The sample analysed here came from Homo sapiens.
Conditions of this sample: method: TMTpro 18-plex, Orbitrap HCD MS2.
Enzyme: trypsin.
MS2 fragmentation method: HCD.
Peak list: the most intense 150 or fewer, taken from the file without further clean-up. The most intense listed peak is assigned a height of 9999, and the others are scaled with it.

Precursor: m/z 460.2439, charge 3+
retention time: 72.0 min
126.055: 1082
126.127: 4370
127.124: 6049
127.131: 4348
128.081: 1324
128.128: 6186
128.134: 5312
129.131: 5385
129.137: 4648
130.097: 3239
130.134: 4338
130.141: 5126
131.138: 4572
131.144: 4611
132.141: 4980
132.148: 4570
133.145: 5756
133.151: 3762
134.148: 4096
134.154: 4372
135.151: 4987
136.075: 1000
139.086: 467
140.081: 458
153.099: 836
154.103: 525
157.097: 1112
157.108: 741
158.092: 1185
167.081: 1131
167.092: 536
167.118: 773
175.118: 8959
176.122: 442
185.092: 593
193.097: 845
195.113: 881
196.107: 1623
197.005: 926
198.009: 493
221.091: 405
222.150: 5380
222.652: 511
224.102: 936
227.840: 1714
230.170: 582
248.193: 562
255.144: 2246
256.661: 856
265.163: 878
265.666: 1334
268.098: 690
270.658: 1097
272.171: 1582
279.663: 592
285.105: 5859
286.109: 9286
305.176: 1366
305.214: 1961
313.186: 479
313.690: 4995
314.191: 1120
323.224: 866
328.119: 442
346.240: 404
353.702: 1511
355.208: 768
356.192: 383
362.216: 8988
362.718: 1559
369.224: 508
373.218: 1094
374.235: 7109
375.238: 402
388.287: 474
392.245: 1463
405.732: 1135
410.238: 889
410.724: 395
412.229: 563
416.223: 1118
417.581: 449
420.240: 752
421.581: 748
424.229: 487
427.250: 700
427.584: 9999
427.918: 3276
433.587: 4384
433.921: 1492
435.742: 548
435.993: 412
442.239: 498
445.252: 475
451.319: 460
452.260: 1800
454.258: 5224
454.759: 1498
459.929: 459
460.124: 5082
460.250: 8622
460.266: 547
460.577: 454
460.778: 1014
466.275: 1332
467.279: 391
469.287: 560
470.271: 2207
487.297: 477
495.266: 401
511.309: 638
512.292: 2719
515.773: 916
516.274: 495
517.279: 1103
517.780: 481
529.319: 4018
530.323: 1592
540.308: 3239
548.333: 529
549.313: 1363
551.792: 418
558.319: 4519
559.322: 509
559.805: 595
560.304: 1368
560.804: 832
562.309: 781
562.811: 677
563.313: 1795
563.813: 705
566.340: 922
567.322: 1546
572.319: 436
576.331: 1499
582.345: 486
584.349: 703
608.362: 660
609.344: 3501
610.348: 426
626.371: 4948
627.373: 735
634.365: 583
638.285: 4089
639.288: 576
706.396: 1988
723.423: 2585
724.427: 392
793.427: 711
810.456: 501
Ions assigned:
175.118	y_1 +R
529.319	y_4 +PTR
265.163	y_4++
626.371	y_5 +P
313.690	y_5++
723.423	y_6 +P
362.216	y_6++
810.456	y_7 +S
405.732	y_7++
454.258	y_8++ +P
157.108	y_1-H2O
158.092	y_1-NH3
511.309	y_4-H2O
512.292	y_4-NH3
608.362	y_5-H2O
609.344	y_5-NH3
305.176	y_5-NH3++
706.396	y_6-NH3
353.702	y_6-NH3++
793.427	y_7-NH3
445.252	y_8-H2O++
558.319	b_3-H3PO4
638.285	b_3-H2O
427.584	prec-H3PO4+++
157.097	int PS-CO
167.081	int PS-H2O
167.118	int PP-CO
185.092	int PS
195.113	int PP
355.208	int PTR
452.260	int PPTR
549.313	int PPPTR
305.214	cleaved tag
126.127	reporter
127.124	reporter
127.131	reporter
128.128	reporter
128.134	reporter
129.131	reporter
129.137	reporter
130.134	reporter
130.141	reporter
131.138	reporter
131.144	reporter
132.141	reporter
132.148	reporter
133.145	reporter
133.151	reporter
134.148	reporter
134.154	reporter
135.151	reporter
176.122	y_1 iso1
314.191	y_5++ iso1
362.718	y_6++ iso1
427.918	prec-H3PO4+++ iso1
454.759	y_8++ iso1
530.323	y_4 iso1
559.322	b_3-H3PO4 iso1
610.348	y_5-NH3 iso1
627.373	y_5 iso1
639.288	b_3-H2O iso1
724.427	y_6 iso1
Call: [TMTpro]-S[Phospho]PSPPPTRR
Probability correct: 98%
Close rivals: nothing close
Mods: a TMTpro tag on the N-terminus and phosphorylation on S1
Error: +0.6 ppm
Share of listed intensity explained: 62%
Bond coverage: 6 of 8
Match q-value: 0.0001
Protein match: Serine/arginine repetitive matrix protein 1 (SRRM1, Q8IYB3)
Protein positions: 549-557
Protein's organism: Homo sapiens
Neutral mass: 1377.710 Da